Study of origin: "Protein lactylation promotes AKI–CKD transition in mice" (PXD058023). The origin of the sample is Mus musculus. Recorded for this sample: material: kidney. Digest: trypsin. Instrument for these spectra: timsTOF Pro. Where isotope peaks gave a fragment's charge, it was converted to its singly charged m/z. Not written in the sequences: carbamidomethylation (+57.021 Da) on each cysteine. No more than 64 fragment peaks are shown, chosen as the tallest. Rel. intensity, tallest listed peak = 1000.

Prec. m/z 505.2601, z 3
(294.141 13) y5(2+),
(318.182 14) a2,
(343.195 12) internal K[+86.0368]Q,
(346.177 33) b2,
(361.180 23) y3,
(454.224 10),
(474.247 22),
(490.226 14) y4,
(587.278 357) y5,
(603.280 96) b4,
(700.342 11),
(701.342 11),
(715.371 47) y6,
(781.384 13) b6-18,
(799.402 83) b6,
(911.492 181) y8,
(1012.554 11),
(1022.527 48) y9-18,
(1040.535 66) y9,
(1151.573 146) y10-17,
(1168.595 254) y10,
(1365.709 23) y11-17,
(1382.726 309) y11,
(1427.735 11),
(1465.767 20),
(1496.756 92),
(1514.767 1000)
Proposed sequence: MK[+86.0368]QEPVKPEEGR - high
PTMs: hydroxyisobutyrylation on K2
Molecular formula: C64H108N18O22S
Precursor error: -1.4 ppm
Matched intensity: 59%
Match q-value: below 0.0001
Source protein: Transforming protein RhoA (Rhoa, Q9QUI0)
Location: 134-145
Protein's organism: Mus musculus
Order taken from the database: P5-V6, E10-R12